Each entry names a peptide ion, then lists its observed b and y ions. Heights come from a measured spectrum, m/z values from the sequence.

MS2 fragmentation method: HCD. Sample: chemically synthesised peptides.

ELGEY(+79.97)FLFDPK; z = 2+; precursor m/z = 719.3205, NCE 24
147.113 40 y1
243.134 140 b2
244.166 999 y2
300.155 30 b3
359.193 330 y3
429.198 20 b4
506.261 280 y4
569.746 110 y8^2
598.257 719 y9^2
619.345 190 y5
654.799 100 y10^2
672.228 30 b5
766.413 260 y6
819.296 30 b6
932.380 40 b7
1009.443 370 y7
1079.448 30 b8
1138.486 40 y8
1194.475 90 b9
1195.507 500 y9

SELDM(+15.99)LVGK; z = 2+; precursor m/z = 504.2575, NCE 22
147.113 33 y1
204.134 300 y2
217.082 755 b2
303.203 67 y3
330.166 100 b3
396.220 278 y7^2
416.287 22 y4
445.193 22 b4
460.742 33 y8^2
563.322 55 y5
592.228 22 b5
678.349 377 y6
705.312 44 b6
791.433 999 y7
804.381 122 b7
861.402 11 b8
920.476 11 y8

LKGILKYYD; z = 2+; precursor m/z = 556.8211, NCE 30
134.045 70 y1
242.186 609 b2
297.108 200 y2
299.208 70 b3
408.771 30 b7^2
412.292 230 b4
460.171 50 y3
490.302 130 b8^2
500.279 719 y8^2
525.376 60 b5
588.266 210 y4
653.471 50 b6
701.350 270 y5
814.435 70 y6
816.534 110 b7
871.456 999 y7
979.598 40 b8
999.551 60 y8

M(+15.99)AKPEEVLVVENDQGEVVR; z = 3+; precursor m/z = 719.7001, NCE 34
175.119 310 y1
219.080 30 b2
274.187 180 y2
347.175 100 b3
351.660 90 b6^2
373.256 200 y3
401.194 260 b7^2
401.706 60 y7^2
457.736 230 b8^2
458.728 30 y8^2
502.298 80 y4
507.270 70 b9^2
559.320 470 y5
573.270 30 b5
687.378 529 y6
702.313 380 b6
801.381 999 b7
802.405 599 y7
914.465 809 b8
916.448 669 y8
1013.534 280 b9
1045.491 669 y9
1112.602 30 b10
1144.559 549 y10
1243.628 190 y11

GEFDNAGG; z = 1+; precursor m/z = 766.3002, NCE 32
133.061 70 y2
187.071 999 b2
204.098 270 y3
318.141 190 y4
334.140 350 b3
449.167 619 b4
563.210 380 b5
580.236 100 y6
634.247 719 b6

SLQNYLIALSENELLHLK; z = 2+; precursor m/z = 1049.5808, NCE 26
147.113 30 y1
201.123 40 b2
260.197 110 y2
329.182 70 b3
397.256 250 y3
443.225 120 b4
510.340 140 y4
606.288 370 b5
623.424 70 y5
719.372 350 b6
746.940 10 y13^2
752.466 40 y6
828.472 50 y14^2
832.456 280 b7
866.509 110 y7
885.493 200 y15^2
903.493 260 b8
919.986 60 b16^2
949.523 240 y16^2
995.552 170 y8
1006.065 10 y17^2
1016.578 210 b9
1082.584 789 y9
1103.609 60 b10
1195.668 539 y10
1266.705 999 y11
1379.789 490 y12
1475.738 20 b13
1492.873 230 y13
1655.937 40 y14
1701.906 10 b15
1769.980 20 y15

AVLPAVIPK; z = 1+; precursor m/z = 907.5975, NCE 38
147.113 170 y1
171.113 480 b2
244.166 999 y2
284.197 519 b3
357.250 180 y3
381.250 859 b4
452.287 939 b5
551.355 350 b6
624.408 100 y6